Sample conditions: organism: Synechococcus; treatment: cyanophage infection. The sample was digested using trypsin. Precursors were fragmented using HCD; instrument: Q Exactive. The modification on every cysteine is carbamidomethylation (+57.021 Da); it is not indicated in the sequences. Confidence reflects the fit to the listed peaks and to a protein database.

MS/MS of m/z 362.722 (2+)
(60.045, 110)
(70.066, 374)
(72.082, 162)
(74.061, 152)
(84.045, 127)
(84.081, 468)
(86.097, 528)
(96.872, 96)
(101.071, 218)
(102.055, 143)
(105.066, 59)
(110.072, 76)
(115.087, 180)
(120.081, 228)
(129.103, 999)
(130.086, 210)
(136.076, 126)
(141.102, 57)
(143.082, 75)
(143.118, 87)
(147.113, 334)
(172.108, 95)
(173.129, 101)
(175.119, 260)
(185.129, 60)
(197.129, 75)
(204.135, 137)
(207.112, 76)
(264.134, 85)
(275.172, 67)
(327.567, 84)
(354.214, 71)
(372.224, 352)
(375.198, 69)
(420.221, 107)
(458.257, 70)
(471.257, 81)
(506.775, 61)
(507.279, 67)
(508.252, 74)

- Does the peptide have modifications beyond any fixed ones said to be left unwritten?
  Yes. Modification entry: cyclisation to pyroglutamate on the N-terminus.

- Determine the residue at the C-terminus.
  K = lysine.

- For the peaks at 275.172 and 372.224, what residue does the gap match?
  The match is proline (P): gap 97.052, residue mass 97.053.

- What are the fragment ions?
  - y1 +K, 147.113
- y2 +G, 204.135
- y3 +A, 275.172
- y4 +P, 372.224
- y1-H2O, 129.103
- y1-NH3, 130.086
- b2-H2O, 207.112
- a1, 84.045
- a2, 197.129
- p-NH3++, 354.214
- immonium P, 70.066
- immonium K-NH3, 84.081
- immonium L/I, 86.097
- immonium Q, 101.071

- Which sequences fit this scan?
  1. (pyro)-QLKPAGK [almost certain]